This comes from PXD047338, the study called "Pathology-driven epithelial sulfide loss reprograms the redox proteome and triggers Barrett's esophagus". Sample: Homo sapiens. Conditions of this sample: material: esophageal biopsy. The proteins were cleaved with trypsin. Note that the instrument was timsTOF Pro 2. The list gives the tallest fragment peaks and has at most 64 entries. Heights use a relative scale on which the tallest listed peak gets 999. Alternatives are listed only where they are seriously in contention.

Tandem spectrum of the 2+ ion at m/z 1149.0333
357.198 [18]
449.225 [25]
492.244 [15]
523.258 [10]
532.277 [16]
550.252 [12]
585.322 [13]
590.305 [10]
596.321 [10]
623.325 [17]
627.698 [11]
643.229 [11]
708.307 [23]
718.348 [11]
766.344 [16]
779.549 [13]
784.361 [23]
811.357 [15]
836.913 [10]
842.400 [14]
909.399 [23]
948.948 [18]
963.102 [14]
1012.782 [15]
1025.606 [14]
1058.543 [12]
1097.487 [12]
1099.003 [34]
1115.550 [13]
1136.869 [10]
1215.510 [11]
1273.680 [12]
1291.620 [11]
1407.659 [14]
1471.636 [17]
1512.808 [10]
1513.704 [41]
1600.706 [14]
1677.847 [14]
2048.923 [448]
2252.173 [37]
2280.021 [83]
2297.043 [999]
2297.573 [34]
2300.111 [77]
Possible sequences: {"TFPGFFSP(+15.99)M(+15.99)LGEFVSETESR": 0.35}
Measured neutral mass: 2296.052 Da
Peak labels:
parent 2297.043
y18 2048.923
y13 1513.704
y6 708.307
b7 784.361
b7-H2O 766.344
y4 492.244
y14 1600.706